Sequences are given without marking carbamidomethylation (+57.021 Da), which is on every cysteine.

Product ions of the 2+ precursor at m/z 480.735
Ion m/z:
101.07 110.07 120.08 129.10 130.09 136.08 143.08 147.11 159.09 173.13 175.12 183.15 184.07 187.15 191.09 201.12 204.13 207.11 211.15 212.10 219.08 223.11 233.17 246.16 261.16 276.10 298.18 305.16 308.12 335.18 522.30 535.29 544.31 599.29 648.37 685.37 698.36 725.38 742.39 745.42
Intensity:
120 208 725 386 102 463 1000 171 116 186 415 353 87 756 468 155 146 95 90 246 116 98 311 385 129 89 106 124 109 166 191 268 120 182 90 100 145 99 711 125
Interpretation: SMGYSIFR (very high, 99%)
PTMs: none
Calculated monoisotopic mass: 959.4535 Da
Matched intensity: 35%
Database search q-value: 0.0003
Source protein: N-acetyltransferase 5 (NCU01276, Q7S7B6)
Organism: Neurospora crassa
Marked peaks: immonium F at 120.08; immonium Y at 136.08; y_1+ at 175.12; a_2+ at 191.09; b_2+ at 219.08; b_3+ at 276.10; y_2-NH3+ at 305.16; int(GYS) at 308.12; y_4+ at 522.30; y_5+ at 685.37; y_6+ at 742.39

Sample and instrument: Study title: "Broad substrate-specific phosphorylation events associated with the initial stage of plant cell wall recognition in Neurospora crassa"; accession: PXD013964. The sample under study is from Neurospora crassa. The sample: strain: FGSC 2489; genotype: wild type; medium: Vogel's salts, pre-grown on 2% sucrose; treatment: cellobiose; dose: 0.5%; time: 2 minute. Protease for the digest: trypsin. Instrument = Q Exactive.